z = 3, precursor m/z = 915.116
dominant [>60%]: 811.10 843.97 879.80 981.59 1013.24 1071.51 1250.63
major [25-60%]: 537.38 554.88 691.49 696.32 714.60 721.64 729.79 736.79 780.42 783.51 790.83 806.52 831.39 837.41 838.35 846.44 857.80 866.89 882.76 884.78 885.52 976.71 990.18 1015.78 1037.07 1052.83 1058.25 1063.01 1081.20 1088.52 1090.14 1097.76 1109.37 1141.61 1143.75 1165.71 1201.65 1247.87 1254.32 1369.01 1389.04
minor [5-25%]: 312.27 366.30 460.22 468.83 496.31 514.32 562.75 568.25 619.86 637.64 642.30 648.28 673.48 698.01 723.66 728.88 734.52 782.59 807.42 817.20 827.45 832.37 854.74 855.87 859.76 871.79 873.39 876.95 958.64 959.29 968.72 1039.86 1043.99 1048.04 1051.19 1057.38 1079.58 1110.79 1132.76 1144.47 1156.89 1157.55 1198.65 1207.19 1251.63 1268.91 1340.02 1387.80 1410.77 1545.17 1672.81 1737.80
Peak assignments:
782.59: y8
976.71: y10
537.38: y11++
729.79: y16++
1015.78: y21++
843.97: y25+++
1198.65: b10
884.78: b17++
981.59: b19++
1165.71: b23++
1250.63: b25++
568.25: b5-NH3
696.32: b6-H2O
Best match: VDKKNEGTYYSPSGSGPPPSGSHVAPK, secure
Mods: none
Formula: C120H183N33O41
Monoisotopic mass: 2742.3249 Da
Explained intensity: 18%
Cleavages seen: 9 of 26
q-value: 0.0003
Source protein: ferroxidase (CP, A0A3Q1NJB1)
Location: 481-507
Organism: Bos taurus
Neutral mass: 2742.326 Da

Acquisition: The specimen is from Bos taurus. Conditions of this sample: material: follicular fluid extracellular vesicles; setting: small antral follicles 3-6 mm; extract: SDS-PAGE 10 bands, in-gel trypsin digest. Proteins were subjected to digestion with trypsin. MS/MS acquired on LTQ Orbitrap Velos. Fragment tolerance: 0.5 m/z.